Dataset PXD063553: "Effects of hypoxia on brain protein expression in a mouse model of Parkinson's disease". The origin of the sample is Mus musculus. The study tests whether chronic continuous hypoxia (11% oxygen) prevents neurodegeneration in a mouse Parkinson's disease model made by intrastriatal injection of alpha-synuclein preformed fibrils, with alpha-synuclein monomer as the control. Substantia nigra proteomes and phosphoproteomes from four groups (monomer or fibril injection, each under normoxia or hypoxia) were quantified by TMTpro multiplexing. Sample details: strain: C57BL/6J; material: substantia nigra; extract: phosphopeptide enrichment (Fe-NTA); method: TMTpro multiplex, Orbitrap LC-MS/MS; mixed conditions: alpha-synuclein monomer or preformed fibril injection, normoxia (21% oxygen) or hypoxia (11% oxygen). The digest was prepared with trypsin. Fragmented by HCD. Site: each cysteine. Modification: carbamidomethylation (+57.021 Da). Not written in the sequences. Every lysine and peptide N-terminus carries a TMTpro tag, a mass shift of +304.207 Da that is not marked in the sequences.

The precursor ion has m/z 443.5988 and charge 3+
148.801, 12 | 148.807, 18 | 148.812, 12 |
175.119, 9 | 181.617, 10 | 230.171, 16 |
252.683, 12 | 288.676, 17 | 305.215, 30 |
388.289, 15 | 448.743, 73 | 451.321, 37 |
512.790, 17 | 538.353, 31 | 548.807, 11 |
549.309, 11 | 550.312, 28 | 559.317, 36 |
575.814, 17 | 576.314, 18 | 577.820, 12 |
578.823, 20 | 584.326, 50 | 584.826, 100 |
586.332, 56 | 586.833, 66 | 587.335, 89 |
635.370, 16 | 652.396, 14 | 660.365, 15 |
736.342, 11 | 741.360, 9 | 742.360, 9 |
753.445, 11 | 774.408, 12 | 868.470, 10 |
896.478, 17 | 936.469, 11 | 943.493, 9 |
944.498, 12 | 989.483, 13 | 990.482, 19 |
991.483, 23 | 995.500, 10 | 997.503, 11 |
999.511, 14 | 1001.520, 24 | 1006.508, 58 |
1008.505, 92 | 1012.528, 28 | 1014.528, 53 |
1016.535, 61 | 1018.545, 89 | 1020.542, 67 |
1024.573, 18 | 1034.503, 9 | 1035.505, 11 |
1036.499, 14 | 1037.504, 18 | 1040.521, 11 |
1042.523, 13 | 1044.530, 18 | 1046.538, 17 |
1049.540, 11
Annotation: y1 at 451.321; y2 at 538.353; y6 at 868.470; y3-H2O at 635.370; b5-NH3 at 774.408; intact tag at 305.215
Top candidate: RGSADSK
Reliability: probable, 90%
Chemical formula: C43[13C]14H99N13[15N]4O18; Calculated mass: 1327.7705 Da; Error: +3.1 ppm; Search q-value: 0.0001; Source protein: WD repeat domain 88 (Wdr88, A0A571BF50); Organism: Mus musculus; Observed mass: 1327.775 Da; Order not fixed by the main ion series: G2-D5